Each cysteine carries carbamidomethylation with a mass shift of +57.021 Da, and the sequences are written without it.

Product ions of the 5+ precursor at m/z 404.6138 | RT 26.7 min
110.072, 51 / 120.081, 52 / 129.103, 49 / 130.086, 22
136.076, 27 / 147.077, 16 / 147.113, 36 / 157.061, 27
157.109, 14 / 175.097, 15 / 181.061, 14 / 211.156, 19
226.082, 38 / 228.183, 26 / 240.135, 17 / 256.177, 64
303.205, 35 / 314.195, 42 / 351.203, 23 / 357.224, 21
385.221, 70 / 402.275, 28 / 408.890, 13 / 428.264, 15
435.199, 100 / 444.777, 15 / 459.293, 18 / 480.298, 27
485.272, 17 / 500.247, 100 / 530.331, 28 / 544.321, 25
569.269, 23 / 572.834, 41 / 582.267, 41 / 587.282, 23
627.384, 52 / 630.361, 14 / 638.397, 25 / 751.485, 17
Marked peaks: 147.113 -> y1 +K, 303.205 -> y3 +GV, 402.275 -> y4 +V, 638.397 -> y6 +HV, 751.485 -> y7 +I, 444.777 -> y8^2 +H, 480.298 -> y9^2 +A, 544.321 -> y10^2 +Q, 572.834 -> y11^2 +G, 256.177 -> b2 +RV, 385.221 -> b3 +E, 500.247 -> b4 +D, 587.282 -> b5 +S, 129.103 -> y1-H2O, 130.086 -> y1-NH3, 569.269 -> b5-H2O, 228.183 -> a2, 357.224 -> a3, 110.072 -> Imm-H
Sequence: RVEDSSSNGQAHIHVVGVK (prob. 99%)
Molecular formula: C84H139N29O29; Calculated monoisotopic mass: 2018.0293 Da; Precursor error: +1.6 ppm; Intensity explained: 54%; Backbone bonds with an ion: 13 of 18; From protein: AT-rich interactive domain-containing protein 2 (ARID2, Q68CP9); Observed mass: 2018.033 Da

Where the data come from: The analysed material came from Homo sapiens. Protease for the digest: trypsin. The peptide ions were fragmented by HCD.